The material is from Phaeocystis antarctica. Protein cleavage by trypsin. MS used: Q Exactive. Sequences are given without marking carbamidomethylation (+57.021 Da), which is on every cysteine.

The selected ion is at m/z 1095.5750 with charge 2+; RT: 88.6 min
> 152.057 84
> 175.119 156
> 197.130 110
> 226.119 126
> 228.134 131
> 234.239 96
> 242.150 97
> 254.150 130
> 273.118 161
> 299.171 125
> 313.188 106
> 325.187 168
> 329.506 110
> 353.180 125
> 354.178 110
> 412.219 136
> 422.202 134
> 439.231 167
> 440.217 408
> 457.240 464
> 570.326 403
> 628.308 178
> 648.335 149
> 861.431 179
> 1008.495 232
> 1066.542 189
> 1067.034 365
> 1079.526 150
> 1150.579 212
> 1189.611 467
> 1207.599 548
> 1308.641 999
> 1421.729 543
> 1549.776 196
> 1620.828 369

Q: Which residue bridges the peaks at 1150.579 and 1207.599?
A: Observed difference: 57.020. Matching residue: glycine (G). Residue mass: 57.021.

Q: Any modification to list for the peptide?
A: No, there is none to report.

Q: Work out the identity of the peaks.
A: 861.431: y7, 1008.495: y8, 1079.526: y9, 1150.579: y10, 1207.599: y11, 1308.641: y12, 1421.729: y13, 1549.776: y14, 1620.828: y15, 457.240: b5, 570.326: b6, 254.150: b3-H2O, 325.187: b4-H2O, 439.231: b5-H2O, 440.217: b5-NH3, 228.134: int. NL, 242.150: int. QL, 273.118: int. SAN, 299.171: int. ANL, 313.188: int. LAQ

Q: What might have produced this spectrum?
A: AISANLAQLTGAAFTNEQIEK (99%)